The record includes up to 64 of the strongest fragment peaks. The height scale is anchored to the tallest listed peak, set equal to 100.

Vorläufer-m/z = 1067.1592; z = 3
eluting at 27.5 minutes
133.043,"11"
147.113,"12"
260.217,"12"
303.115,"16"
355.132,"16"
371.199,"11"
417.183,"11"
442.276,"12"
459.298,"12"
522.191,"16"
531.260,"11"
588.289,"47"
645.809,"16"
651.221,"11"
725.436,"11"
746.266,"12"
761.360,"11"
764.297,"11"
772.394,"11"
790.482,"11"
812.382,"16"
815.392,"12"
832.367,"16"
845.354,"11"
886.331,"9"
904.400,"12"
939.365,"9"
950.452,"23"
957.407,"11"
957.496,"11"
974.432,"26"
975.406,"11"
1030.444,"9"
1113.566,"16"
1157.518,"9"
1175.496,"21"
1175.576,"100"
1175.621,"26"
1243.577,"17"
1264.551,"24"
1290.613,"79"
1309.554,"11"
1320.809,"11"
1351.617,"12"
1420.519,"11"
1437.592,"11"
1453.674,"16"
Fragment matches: y1 at 147.113 | y4 at 459.298 | y8 at 950.452 | y10 at 1175.576 | y10++ at 588.289 | y11 at 1290.613 | y11++ at 645.809 | y12 at 1453.674 | b3 at 303.115 | b9 at 832.367 | b11 at 974.432 | y4-NH3 at 442.276 | y9-NH3++ at 531.260 | y15-H2O++ at 904.400 | b11-NH3 at 957.407 | b14-H2O at 1243.577 | int(LEQ) at 371.199 | int(QDYD) at 522.191 | imm(C(cam)) at 133.043
What it could be: {"AAC[Carbamidomethyl]IGSNSAAASSILEQDYDPQC[Carbamidomethyl]TTEQAIK": "90%"}
PTMs: carbamidomethylation on C3 and carbamidomethylation on C23 | Calculated monoisotopic mass: 3198.4445 Da | Error: +3.5 ppm | Share of listed intensity explained: 57% | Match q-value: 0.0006 | Order not fixed by the main ion series: A1-C3, I4-A9, S12-D18, P21-Q22, C23-E26, Q27-I29

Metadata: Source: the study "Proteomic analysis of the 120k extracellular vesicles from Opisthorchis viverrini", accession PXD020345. The sample comes from Opisthorchis viverrini. Vesicles from adult fluke culture medium purified by ultracentrifugation and an iodixanol gradient; trypsin shaving, sonication cargo release, Triton/SDS membrane solubilisation; in-gel digestion (5 slices); Eksigent nanoLC C18, TripleTOF 6600, positive mode, information-dependent acquisition. The sample: material: 120k extracellular vesicles from adult worm excretory/secretory products; medium: RPMI 1640 with 1% glucose; extract: intravesicular cargo proteins (sonication release); fraction: gel slice 4. The peptides come from proteins digested with trypsin. Spectra from TripleTOF 6600.